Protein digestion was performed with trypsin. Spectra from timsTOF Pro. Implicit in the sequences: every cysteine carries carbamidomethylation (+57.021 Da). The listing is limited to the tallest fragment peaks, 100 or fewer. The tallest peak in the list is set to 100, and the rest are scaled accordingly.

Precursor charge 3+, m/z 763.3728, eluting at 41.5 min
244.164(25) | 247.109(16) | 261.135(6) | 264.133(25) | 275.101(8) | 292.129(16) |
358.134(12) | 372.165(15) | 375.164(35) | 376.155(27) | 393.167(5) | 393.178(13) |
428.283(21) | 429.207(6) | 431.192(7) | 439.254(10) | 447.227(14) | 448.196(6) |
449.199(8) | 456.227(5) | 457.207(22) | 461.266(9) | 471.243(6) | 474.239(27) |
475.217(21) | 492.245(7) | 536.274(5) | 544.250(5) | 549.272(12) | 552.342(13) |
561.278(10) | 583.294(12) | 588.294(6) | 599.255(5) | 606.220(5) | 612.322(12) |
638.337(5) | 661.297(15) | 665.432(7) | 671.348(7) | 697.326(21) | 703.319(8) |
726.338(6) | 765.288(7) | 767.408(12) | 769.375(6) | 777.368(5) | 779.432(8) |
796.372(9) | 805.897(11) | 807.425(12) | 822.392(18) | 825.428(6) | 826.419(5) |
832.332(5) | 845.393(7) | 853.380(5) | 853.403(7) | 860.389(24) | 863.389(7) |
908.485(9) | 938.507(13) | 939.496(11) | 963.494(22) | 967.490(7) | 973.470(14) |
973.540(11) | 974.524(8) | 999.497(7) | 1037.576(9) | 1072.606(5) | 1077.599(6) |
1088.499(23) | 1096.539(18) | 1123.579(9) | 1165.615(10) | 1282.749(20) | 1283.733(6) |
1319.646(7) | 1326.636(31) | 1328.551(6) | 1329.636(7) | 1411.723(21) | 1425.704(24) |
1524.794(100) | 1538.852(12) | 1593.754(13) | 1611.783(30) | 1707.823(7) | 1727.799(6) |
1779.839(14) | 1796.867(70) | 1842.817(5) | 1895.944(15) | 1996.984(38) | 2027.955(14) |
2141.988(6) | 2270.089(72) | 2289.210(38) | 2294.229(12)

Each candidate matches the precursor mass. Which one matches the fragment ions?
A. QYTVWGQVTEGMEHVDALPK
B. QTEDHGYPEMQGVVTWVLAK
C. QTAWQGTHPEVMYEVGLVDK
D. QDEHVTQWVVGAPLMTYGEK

A
Matched fragment ions of the b and y series: 16 for A, 1 for B, 1 for C and 3 for D.

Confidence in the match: 0.99
Fragment matches: y16 at 1796.87; y18 at 1996.98; b3-H2O at 375.16; y12 at 1326.64; b3-NH3 at 376.16; b4-H2O at 474.24; y2 at 244.16; a2 at 264.13; y13 at 1425.70; y4 at 428.28; b4-NH3 at 475.22; y10 at 1096.54; b2 at 292.13; b5-NH3 at 661.30; y17 at 1895.94; WGQ internal at 372.17; b18-NH3 at 2027.96; y16-NH3 at 1779.84; b3 at 393.18; y15-NH3 at 1593.75; y15^2 at 805.90; y8 at 908.49; b2-NH3 at 275.10; y7 at 779.43; b7-H2O at 845.39; b7 at 863.39; b4 at 492.25; b19 at 2141.99; b15-H2O at 1727.80; b16-H2O at 1842.82
Probably co-isolated: LPLIDLYGGSYGTR (2+), giving b5 at 552.34; y7 at 697.33; y8 at 860.39; y9 at 973.47; y10 at 1088.50; y13 at 1411.72